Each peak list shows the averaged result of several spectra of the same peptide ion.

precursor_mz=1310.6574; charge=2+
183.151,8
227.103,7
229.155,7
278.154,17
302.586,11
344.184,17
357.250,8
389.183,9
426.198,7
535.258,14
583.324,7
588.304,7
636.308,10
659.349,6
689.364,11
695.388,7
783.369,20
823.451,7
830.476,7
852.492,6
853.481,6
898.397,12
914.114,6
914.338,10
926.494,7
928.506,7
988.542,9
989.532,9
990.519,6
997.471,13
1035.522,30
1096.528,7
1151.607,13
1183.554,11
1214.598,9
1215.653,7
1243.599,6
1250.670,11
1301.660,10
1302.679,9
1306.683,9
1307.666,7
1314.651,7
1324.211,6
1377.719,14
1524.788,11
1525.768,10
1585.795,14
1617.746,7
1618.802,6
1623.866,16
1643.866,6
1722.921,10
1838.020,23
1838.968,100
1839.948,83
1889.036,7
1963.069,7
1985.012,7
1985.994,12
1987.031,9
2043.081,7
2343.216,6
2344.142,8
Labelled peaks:
278.154	y2 +MK
535.258	y5 +GAE
636.308	y6 +T
783.369	y7 +F
898.397	y8 +D
997.471	y9 +V
1096.528	y10 +V
1243.599	y11 +F
1314.651	y12 +A
1585.795	y15 +GTI
426.198	b4
695.388	b6 +IR
823.451	b7 +Q
1035.522	b9 +PD
1306.683	b12 +GTI
1377.719	b13 +A
689.364	b13^2+
1524.788	b14 +F
1623.866	b15 +V
1722.921	b16 +V
1985.012	b18 +DF
2343.216	b22
389.183	y3-18
1301.660	precursor-18^2+
1307.666	b12 isotope
1525.768	b14 isotope
1985.994	b18 isotope
Interpretation: Q(-17.03)SNLIRQPDGTIAFVVDFTGAEMK
Estimated confidence: firm, 99%
Other contenders: none in contention
Modifications: cyclisation to pyroglutamate on Q1 | Monoisotopic mass: 2619.3003 Da | Bonds covered: 13 of 23 | Protein: Glucans biosynthesis protein G (mdoG, P33136) | Location: 414-437 | Protein's organism: Escherichia coli | Residues the ladder does not order: Q1-L4, I5-R6, P8-D9, G10-I12, G20-E22, M23-K24

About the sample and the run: Sample source (organism): Escherichia coli. The experiment used HCD for fragmentation.